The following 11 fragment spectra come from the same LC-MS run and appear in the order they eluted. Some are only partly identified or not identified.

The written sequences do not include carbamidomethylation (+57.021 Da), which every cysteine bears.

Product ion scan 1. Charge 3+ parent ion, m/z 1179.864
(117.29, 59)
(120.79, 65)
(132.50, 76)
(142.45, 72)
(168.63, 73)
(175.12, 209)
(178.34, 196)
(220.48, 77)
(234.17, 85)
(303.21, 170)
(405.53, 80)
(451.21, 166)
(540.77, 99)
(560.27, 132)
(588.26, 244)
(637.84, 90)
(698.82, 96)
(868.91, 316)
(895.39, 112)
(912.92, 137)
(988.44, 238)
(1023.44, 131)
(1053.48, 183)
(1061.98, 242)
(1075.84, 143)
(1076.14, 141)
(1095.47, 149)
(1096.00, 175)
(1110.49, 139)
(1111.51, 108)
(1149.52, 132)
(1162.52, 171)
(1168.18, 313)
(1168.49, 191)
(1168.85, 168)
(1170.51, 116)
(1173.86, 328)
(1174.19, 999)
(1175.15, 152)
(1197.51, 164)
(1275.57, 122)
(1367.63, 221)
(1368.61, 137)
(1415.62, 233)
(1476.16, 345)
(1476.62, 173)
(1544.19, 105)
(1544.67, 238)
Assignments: 175.12 y1 +R, 303.21 y2 +K, 895.39 y7, 1023.44 y8 +Q, 1110.49 y9 +S, 1197.51 y10 +S, 1367.63 y12 +GL, 868.91 y16++, 1061.98 y20++, 1275.57 y24++, 1544.19 y29++, 451.21 b5, 588.26 b6 +H, 988.44 b10, 1415.62 b14, 1053.48 y20-NH3++, 1162.52 b24-NH3++, 1544.67 b31-H2O++, 560.27 a6, 1173.86 parent-H2O+++, 1174.19 parent-NH3+++
Peptide candidates:
  GGQAHHGTQNPSQDQGNSPSGKGLSSQCSN(+0.98)TEKR 75%

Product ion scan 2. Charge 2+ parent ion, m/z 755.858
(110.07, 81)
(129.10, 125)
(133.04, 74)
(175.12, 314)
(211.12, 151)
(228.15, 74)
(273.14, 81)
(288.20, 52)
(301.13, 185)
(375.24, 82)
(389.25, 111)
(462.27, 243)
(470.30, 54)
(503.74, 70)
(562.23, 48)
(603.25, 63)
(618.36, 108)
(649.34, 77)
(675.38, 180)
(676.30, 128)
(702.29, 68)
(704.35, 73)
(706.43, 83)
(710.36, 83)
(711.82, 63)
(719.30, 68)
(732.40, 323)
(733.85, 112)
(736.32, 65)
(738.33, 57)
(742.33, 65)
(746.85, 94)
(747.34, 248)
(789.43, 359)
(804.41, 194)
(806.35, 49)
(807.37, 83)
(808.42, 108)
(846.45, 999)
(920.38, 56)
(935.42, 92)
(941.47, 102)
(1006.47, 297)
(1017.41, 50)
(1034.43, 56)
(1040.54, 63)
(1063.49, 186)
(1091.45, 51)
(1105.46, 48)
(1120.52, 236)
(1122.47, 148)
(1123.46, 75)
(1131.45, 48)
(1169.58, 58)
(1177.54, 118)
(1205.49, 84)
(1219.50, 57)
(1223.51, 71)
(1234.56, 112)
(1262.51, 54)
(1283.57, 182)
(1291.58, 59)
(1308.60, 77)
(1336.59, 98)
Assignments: 175.12 y1 +R, 288.20 y2 +I, 389.25 y3 +T, 807.37 y6 +CQ(+0.98)E, 935.42 y7 +Q, 1006.47 y8 +A, 503.74 y8++, 1120.52 y9 +N, 1283.57 y10 +Y, 228.15 b2 +AR, 704.35 b6, 1122.47 b9 +CQ(+0.98)E, 1223.51 b10 +T, 1336.59 b11 +I, 711.82 y11-NH3++, 211.12 b2-NH3, 1205.49 b10-H2O, 603.25 b10-H2O++, 1308.60 a11, 746.85 parent-H2O++, 747.34 parent-NH3++, 133.04 C(cam) immonium
Peptide candidates:
  ARYNAQCQ(+0.98)ETIR 95%
Bond coverage: 8 of 11; Taxon: Homo sapiens

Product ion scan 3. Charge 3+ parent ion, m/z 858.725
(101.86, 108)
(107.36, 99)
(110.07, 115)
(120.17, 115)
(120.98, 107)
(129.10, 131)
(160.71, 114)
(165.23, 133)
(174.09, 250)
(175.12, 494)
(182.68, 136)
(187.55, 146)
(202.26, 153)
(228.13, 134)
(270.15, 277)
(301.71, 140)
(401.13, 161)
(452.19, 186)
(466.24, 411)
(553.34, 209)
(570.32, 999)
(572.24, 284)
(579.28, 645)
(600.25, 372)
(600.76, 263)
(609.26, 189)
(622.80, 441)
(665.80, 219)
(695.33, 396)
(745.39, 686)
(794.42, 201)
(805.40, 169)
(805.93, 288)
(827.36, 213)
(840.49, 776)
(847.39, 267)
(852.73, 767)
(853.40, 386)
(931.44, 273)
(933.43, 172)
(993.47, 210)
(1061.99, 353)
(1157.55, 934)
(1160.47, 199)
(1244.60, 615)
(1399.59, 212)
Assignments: 175.12 y1 +R, 695.33 y5, 794.42 y6 +V, 466.24 y7++ +H, 1157.55 y9 +PE, 579.28 y9++, 1244.60 y10 +S, 622.80 y10++, 993.47 y17++, 1061.99 y18++ +H, 452.19 b4, 1160.47 b10, 609.26 b11++ +G, 665.80 b12++ +L, 600.25 b11-H2O++, 1399.59 b13-H2O, 852.73 parent-H2O+++, 110.07 H immonium
Peptide candidates:
  EQGHHGQEEQGLSPEHVEVYER 90%
Bond coverage: 10 of 21; Taxon: Homo sapiens

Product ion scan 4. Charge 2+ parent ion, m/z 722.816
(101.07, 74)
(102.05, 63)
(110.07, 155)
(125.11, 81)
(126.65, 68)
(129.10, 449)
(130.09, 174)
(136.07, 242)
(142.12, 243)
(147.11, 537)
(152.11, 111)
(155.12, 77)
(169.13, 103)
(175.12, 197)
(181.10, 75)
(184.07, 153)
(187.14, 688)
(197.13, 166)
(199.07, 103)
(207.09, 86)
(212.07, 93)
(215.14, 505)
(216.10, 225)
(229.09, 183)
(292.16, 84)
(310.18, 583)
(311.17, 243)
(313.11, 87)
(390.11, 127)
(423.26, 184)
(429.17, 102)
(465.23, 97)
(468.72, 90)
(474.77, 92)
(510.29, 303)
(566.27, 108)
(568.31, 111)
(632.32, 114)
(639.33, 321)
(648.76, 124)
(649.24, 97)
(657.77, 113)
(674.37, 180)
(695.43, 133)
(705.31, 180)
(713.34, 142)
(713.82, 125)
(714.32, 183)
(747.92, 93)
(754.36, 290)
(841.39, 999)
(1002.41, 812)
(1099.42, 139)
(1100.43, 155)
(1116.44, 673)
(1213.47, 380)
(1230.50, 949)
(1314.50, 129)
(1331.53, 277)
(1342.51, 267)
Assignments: 147.11 y1 +K, 310.18 y2 +Y, 423.26 y3 +L, 510.29 y4 +S, 639.33 y5 +E, 754.36 y6 +D, 841.39 y7 +S, 1116.44 y9 +N(+0.98)C, 1230.50 y10 +N, 1331.53 y11 +T, 215.14 b2 +LT, 129.10 y1-H2O, 130.09 y1-NH3, 292.16 y2-H2O, 1099.42 y9-NH3, 1213.47 y10-NH3, 1314.50 y11-NH3, 657.77 y11-NH3++, 197.13 b2-H2O, 311.17 b3-H2O, 187.14 a2, 713.82 parent-H2O++, 216.10 int TN, 390.11 int NN(+0.98)C, 102.05 E immonium, 136.07 Y immonium, 714.32 parent-H2O++ 13C
Peptide candidates:
  LTNN(+0.98)CSDESLYK 85%
Bond coverage: 10 of 11; Taxon: Homo sapiens

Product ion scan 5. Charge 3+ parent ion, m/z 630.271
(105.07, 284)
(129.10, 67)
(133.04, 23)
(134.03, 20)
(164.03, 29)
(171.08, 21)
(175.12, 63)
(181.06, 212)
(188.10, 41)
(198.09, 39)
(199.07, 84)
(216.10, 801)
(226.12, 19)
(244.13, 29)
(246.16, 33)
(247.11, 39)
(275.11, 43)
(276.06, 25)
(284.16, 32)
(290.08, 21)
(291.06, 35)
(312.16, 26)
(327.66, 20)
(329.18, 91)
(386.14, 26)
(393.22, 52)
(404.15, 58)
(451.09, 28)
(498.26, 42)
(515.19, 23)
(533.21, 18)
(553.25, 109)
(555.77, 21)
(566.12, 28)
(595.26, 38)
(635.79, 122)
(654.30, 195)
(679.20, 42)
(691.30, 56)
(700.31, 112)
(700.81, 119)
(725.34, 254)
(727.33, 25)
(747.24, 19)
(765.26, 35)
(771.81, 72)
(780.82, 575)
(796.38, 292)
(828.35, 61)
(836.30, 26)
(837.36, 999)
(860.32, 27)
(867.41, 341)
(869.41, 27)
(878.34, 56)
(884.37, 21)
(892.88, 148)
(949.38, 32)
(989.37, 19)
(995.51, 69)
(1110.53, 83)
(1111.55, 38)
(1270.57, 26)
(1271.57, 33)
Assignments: none
Peptide candidates: no reliable match

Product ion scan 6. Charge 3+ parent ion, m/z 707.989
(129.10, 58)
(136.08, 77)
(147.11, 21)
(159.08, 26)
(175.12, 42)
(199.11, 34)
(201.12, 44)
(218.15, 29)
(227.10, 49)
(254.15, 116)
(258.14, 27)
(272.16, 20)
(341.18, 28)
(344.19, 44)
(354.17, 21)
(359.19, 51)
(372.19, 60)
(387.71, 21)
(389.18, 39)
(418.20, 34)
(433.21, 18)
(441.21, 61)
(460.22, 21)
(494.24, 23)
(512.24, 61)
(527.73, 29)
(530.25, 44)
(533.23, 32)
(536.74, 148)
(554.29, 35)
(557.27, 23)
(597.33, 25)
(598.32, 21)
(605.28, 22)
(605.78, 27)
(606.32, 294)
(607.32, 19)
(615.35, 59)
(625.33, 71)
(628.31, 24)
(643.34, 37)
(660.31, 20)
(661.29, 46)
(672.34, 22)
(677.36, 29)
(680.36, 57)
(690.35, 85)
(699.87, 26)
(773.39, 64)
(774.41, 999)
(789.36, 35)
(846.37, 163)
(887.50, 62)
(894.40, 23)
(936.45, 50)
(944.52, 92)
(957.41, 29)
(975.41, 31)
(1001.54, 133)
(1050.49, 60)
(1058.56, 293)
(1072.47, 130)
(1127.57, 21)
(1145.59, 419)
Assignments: 175.12 y1 +R, 418.20 y3 +QD, 533.23 y4 +D, 661.29 y5 +Q, 846.37 y7 +GQ, 975.41 y8 +E, 1072.47 y9 +P, 536.74 y9++, 1050.49 b9, 957.41 y8-H2O, 527.73 y9-H2O++, 894.40 y15-H2O++, 129.10 a2, 136.08 Y immonium
Peptide candidates:
  GVCKVDLYN(+0.98)PEGQQDQDR 90%
Bond coverage: 7 of 17; Taxon: Homo sapiens

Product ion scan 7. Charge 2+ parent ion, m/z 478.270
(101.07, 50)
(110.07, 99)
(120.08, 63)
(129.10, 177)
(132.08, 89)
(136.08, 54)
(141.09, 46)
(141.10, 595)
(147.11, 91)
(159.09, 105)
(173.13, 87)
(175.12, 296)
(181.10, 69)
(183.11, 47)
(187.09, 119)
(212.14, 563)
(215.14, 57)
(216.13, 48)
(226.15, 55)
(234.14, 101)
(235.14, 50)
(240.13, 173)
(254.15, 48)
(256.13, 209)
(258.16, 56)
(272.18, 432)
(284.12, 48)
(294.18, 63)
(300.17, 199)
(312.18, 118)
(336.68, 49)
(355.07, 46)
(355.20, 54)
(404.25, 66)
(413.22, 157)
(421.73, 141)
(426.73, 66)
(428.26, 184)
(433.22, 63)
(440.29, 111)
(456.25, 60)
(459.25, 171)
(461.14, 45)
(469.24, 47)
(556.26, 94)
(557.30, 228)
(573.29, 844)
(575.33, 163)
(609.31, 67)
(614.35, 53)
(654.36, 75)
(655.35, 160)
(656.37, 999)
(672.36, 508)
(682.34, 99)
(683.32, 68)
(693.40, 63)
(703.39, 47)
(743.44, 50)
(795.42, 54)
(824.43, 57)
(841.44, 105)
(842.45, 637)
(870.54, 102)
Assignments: 147.11 y1 +K, 234.14 y2 +S, 404.25 y4 +GL, 557.30 y5 +H(+15.99), 656.37 y6 +V, 842.45 y7 +W, 421.73 y7++, 300.17 b2 +LW, 609.31 b5 +VH(+15.99)G, 129.10 y1-H2O, 216.13 y2-H2O, 413.22 y7-NH3++, 272.18 a2, 110.07 H immonium, 159.09 W immonium
Peptide candidates:
  LWVH(+15.99)GLSK 90%
Bond coverage: 7 of 7

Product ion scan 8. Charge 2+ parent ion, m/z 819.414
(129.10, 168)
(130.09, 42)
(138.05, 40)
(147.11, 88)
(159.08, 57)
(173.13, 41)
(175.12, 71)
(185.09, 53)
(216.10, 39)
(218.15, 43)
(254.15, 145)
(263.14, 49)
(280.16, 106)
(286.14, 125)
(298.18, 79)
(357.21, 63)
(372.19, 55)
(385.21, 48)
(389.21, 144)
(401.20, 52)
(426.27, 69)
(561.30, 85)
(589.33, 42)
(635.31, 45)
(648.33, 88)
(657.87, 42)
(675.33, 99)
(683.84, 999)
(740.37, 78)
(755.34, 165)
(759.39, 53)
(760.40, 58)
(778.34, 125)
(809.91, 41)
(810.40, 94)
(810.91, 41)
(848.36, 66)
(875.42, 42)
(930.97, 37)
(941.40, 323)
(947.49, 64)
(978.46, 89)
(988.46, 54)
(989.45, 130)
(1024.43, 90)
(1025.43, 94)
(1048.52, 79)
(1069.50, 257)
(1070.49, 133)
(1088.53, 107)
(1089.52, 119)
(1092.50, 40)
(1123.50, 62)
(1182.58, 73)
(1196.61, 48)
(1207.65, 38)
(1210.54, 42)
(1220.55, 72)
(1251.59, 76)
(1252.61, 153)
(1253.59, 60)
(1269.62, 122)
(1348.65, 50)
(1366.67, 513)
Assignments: none
Peptide candidates: unassigned

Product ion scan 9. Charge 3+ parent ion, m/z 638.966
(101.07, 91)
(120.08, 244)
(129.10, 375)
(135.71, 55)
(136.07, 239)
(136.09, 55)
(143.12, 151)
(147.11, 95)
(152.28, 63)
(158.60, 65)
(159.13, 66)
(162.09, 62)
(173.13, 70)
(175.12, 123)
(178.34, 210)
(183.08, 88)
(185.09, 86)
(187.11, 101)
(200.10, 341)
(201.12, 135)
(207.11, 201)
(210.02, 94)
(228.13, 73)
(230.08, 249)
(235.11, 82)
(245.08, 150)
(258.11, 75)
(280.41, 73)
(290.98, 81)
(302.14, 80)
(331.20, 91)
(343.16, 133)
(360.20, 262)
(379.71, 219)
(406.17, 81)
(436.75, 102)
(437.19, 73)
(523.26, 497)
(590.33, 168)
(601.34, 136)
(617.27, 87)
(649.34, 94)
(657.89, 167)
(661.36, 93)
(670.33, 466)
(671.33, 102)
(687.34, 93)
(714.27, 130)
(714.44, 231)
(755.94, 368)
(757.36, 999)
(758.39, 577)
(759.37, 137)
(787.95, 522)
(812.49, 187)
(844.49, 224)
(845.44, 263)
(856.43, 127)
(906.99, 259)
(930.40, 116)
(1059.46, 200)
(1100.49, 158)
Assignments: 175.12 y1 +R, 360.20 y3 +AN, 523.26 y4 +Y, 670.33 y5 +F, 757.36 y6 +S, 856.43 y7 +V, 1100.49 y9 +DE, 200.10 b2 +AQ, 1059.46 b11, 183.08 b2-NH3, 230.08 int GN(+0.98)G, 302.14 int SVD, 343.16 int LGN(+0.98)G, 101.07 Q immonium, 120.08 F immonium, 136.07 Y immonium
Peptide candidates:
  AQLGN(+0.98)GSSVDEVSFYANR 90%
Bond coverage: 8 of 17; Taxon: Homo sapiens

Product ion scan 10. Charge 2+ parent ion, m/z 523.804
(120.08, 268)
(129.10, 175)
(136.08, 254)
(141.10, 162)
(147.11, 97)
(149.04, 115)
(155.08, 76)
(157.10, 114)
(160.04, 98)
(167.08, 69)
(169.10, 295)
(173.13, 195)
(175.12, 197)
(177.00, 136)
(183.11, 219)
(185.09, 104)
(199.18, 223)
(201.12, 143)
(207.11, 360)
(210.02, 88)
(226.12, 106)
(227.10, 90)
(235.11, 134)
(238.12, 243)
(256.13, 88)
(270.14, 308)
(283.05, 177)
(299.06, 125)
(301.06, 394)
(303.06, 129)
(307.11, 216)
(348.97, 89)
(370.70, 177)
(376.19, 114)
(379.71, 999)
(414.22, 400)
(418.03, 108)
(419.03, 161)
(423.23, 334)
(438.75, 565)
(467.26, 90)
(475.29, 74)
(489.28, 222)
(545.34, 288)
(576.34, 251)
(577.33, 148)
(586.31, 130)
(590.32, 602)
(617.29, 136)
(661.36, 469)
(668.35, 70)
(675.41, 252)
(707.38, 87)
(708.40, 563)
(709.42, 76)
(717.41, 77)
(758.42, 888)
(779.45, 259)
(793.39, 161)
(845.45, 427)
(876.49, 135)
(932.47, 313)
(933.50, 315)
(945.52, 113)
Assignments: 175.12 y1 +R, 545.34 y5, 708.40 y6 +Y, 779.45 y7 +A, 876.49 y8 +P, 438.75 y8++, 933.50 y9 +G, 467.26 y9++, 136.08 Y immonium
Peptide candidates:
  LGPAYSILGR 99%
Bond coverage: 6 of 9; Taxon: Homo sapiens

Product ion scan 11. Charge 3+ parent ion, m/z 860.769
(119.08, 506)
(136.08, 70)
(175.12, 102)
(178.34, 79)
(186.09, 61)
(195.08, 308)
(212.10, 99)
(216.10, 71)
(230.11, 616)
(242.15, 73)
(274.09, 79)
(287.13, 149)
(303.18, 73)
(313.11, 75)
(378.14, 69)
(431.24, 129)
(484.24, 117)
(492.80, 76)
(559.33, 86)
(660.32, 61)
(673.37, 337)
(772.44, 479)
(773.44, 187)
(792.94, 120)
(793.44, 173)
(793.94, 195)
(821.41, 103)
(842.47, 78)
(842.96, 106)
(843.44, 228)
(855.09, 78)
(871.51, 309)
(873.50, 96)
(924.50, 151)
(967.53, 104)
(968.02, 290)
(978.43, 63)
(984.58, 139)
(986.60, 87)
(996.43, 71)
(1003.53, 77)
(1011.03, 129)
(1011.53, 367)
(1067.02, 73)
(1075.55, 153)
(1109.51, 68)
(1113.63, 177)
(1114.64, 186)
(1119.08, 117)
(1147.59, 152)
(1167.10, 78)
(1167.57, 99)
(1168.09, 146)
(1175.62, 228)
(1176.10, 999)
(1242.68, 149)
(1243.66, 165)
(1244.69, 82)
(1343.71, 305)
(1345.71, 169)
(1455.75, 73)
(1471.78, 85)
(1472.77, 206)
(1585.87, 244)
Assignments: 175.12 y1 +R, 303.18 y2 +Q, 431.24 y3 +Q, 559.33 y4 +K, 673.37 y5 +N, 772.44 y6 +V, 871.51 y7 +V, 984.58 y8 +L, 492.80 y8++, 1113.63 y9 +E, 1242.68 y10 +E, 1343.71 y11 +T, 1472.77 y12 +Q(+0.98), 1585.87 y13 +L, 793.44 y13++, 842.96 y14++ +V, 924.50 y15++ +Y, 968.02 y16++ +S, 1011.53 y17++ +S, 1119.08 y19++ +SQ, 1147.59 y20++ +G, 1176.10 y21++ +G, 230.11 b2 +TQ, 287.13 b3 +G, 1075.55 b20++, 1455.75 y12-NH3, 1167.10 y21-H2O++, 1167.57 y21-NH3++, 212.10 b2-H2O, 978.43 b10-NH3, 1067.02 b20-NH3++, 855.09 parent-NH3+++, 186.09 int QG, 216.10 int SQ, 136.08 Y immonium, 793.94 y13++ 13C, 1114.64 y9 13C
Peptide candidates:
  TQGGSQSSYVLQ(+0.98)TEELVVNKQQR 75%
  TQGGSQ(+0.98)SSYVLQTEELVVNKQQR 10%
Localization is not certain.
Taxon: Homo sapiens

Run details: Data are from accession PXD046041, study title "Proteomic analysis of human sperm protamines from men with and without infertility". The sample was sourced from Homo sapiens. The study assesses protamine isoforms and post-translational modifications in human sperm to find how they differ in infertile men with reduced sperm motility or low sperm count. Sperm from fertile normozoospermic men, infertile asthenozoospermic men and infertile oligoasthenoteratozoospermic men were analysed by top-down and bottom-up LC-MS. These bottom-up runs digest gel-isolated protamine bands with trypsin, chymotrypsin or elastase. Enzyme: trypsin. For these measurements the instrument was Orbitrap Fusion Lumos.